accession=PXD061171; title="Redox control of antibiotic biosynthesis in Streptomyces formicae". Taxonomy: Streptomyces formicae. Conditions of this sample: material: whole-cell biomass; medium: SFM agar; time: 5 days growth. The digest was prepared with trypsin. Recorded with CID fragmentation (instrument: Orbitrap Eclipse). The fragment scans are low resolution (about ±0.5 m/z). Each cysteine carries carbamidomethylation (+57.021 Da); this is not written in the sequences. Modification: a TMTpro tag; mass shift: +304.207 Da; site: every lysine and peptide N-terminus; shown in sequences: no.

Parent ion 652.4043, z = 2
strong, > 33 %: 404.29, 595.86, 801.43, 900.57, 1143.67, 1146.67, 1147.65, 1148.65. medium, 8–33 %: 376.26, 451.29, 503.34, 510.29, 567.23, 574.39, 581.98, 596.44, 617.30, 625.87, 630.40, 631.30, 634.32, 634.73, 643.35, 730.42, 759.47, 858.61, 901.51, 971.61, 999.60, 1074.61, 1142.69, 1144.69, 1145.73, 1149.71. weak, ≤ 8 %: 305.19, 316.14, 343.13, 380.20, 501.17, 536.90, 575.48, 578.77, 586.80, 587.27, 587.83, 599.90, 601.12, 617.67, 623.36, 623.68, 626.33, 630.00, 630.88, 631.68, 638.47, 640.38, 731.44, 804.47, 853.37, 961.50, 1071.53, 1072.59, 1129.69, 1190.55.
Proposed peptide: VVAGGAVITGR (0.99)
Modifications: only the fixed ones
Calculated mass: 1302.7944 Da
Precursor error: -0.3 ppm
Bond coverage: 7 of 10
Protein's organism: Streptomyces formicae
Neutral mass: 1302.794 Da
Peptide ends: one end was not made by the enzyme
Order not shown by the fragments: G4-A6, T9-G10
Labelled peaks: 316.14 (y3-NH3); 376.26 (a1); 404.29 (b1); 503.34 (b2); 574.39 (b3); 575.48 (b3 iso1); 643.35 (precursor-H2O²⁺); 730.42 (y8); 759.47 (b6); 801.43 (y9); 858.61 (b7); 900.57 (y10); 901.51 (y10 iso1); 971.61 (b8); 1129.69 (b10)